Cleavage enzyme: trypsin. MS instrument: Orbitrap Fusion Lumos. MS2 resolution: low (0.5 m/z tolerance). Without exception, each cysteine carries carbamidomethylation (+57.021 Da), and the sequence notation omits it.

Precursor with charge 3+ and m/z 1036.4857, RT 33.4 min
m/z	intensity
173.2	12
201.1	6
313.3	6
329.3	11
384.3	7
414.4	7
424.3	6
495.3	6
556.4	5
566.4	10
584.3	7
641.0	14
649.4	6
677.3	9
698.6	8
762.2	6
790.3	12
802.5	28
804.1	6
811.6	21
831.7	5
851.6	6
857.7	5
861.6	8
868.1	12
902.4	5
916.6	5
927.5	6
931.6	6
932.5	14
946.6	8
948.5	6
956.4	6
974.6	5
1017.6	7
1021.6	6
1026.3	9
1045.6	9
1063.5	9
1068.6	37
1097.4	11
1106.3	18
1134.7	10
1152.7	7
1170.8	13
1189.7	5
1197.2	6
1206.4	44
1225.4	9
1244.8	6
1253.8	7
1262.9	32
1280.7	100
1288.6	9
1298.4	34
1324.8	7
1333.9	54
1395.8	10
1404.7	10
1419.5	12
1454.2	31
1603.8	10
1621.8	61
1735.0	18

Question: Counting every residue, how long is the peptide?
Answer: Residue count: 29.

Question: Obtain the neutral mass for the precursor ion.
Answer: 3106.435 Da, which is the difference m/z − 1.00728 multiplied by 3.

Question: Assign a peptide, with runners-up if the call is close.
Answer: TVAGIAAIAECCGVLPEDPDHEPRTDDAK, probability 99%

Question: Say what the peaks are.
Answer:
- y7, 802.5
- y8, 931.6
- y9, 1068.6
- y11, 1280.7
- y11 2+, 641.0
- y12, 1395.8
- y12 2+, 698.6
- y14, 1621.8
- y14 2+, 811.6
- y15, 1735.0
- y15 2+, 868.1
- y18 2+, 1026.3
- y19 2+, 1106.3
- y20 2+, 1170.8
- y21 2+, 1206.4
- y22 2+, 1262.9
- y23 2+, 1298.4
- y24 2+, 1333.9
- y27 2+, 1454.2
- b4, 329.3
- b7, 584.3
- y21-H2O 2+, 1197.2
- y22-H2O 2+, 1253.8
- y24-H2O 2+, 1324.8
- b5-H2O, 424.3
- b6-H2O, 495.3
- b7-H2O, 566.4
- a2, 173.2
- a5, 414.4
- a7, 556.4
- a12, 1189.7